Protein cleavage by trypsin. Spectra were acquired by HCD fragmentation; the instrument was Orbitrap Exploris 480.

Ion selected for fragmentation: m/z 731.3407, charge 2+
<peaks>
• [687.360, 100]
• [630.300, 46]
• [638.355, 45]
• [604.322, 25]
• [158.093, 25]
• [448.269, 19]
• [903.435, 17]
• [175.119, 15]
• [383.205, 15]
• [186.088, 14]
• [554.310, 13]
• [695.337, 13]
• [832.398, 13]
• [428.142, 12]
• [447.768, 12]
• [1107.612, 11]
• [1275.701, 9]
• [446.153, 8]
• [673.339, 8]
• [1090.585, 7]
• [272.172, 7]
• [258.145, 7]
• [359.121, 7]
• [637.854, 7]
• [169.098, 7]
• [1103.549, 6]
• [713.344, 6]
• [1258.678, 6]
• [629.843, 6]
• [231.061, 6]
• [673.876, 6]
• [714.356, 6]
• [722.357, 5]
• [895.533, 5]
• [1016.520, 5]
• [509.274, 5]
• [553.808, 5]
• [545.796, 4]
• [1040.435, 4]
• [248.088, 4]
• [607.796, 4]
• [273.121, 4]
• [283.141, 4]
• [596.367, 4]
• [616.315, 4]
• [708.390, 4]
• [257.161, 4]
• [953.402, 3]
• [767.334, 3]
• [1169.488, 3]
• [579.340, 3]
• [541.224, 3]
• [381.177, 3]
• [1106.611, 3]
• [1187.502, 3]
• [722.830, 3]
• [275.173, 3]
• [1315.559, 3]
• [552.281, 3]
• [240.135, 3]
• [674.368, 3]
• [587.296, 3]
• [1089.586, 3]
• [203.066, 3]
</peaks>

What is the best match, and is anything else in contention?
DDQSIAHGESFQK [highly likely]

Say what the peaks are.
a2+ = 203.066 | b2+ = 231.061 | y2-H2O+ = 257.161 | y2-NH3+ = 258.145 | y2+ = 275.173 | b3+ = 359.121 | b4-H2O+ = 428.142 | b4+ = 446.153 | y4+ = 509.274 | b5-H2O+ = 541.224 | y10++ = 552.281 | y11-NH3++ = 607.796 | y11++ = 616.315 | y6+ = 695.337 | precursor-NH3++ = 722.830 | b7+ = 767.334 | y7+ = 832.398 | y8+ = 903.435 | b9+ = 953.402 | y9+ = 1016.520 | b10+ = 1040.435 | y10+ = 1103.549 | b11-H2O+ = 1169.488 | b11+ = 1187.502 | b12+ = 1315.559

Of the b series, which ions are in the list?
b2, b3, b4, b7, b9, b10, b11 and b12.

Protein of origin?
Hcy-binding domain-containing protein (A0A8R2LU76), residues 206 to 218.